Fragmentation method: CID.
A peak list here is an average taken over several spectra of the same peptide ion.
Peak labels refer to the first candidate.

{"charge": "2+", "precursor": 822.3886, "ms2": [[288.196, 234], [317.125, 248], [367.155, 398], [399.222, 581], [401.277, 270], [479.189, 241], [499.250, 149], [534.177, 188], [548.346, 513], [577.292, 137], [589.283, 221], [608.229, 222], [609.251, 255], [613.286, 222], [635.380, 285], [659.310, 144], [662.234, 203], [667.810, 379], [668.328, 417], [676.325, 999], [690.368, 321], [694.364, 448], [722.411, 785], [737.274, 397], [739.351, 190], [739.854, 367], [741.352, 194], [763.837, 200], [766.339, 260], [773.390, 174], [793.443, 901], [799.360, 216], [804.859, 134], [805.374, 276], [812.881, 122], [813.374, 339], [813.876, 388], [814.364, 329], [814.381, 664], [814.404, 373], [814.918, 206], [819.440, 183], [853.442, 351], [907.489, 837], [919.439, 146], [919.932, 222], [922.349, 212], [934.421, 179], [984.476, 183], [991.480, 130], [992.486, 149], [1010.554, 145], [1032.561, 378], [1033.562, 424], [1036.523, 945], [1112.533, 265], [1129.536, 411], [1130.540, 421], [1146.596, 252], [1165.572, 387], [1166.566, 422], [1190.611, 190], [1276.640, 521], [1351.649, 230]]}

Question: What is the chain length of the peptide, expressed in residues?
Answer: The peptide has 13 residues.

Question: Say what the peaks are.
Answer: 288.20 y2 +LR | 401.28 y3 +I | 548.35 y4 +F | 635.38 y5 +S | 722.41 y6 +S | 793.44 y7 +A | 907.49 y8 +N | 1036.52 y9 +E | 1165.57 y10 +E | 1351.65 y11 +W | 676.33 y11²⁺ | 479.19 b3 +YEW | 608.23 b4 +E | 737.27 b5 +E | 922.35 b7 +NA | 667.81 y11-NH3²⁺ | 813.37 p-H2O²⁺ | 813.88 p-NH3²⁺ | 814.36 p-NH3²⁺ M+1 | 814.38 p-NH3²⁺ M+1 | 1166.57 y10 M+1

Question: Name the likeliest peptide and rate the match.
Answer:
- YEWEENASSFILR | confident

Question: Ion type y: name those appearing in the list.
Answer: y2, y3, y4, y5, y6, y7, y8, y9, y10 and y11.